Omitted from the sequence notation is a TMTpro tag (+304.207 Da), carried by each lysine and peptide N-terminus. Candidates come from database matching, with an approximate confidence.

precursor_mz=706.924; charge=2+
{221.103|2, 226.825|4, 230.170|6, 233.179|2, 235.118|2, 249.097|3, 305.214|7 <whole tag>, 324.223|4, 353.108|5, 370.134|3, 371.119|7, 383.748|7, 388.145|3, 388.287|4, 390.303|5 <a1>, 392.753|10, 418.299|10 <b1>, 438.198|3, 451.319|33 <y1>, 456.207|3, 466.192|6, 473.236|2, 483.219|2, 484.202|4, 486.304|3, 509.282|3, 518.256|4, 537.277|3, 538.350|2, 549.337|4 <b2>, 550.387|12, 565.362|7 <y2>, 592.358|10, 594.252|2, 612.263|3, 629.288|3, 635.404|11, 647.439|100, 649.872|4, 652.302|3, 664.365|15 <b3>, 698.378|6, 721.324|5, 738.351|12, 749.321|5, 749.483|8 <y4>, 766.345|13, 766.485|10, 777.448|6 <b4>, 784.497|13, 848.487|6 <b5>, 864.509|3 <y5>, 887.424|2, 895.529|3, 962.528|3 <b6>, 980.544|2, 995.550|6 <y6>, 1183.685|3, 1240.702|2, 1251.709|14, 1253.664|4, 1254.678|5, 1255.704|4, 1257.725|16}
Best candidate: IMDLANK [confident]
Modifications: only the fixed ones
Bonds covered: 6 of 6
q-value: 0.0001
Source protein: Lipopolysaccharide biosynthesis protein (rffA, Q6MLY2)
Species: Bdellovibrio bacteriovorus

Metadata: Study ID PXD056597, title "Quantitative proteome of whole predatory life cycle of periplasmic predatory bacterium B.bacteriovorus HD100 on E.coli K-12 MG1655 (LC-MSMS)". The sample is from Bdellovibrio bacteriovorus HD100. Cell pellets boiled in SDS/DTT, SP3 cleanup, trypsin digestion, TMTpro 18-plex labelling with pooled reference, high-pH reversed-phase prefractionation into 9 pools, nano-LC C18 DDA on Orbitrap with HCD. Experimental condition: strain: HD100 and K-12 MG1655; material: cell pellet; genotype: wild type; medium: Ca/HEPES buffer. Proteins were cut into peptides with trypsin. Instrument used: Orbitrap Fusion Lumos.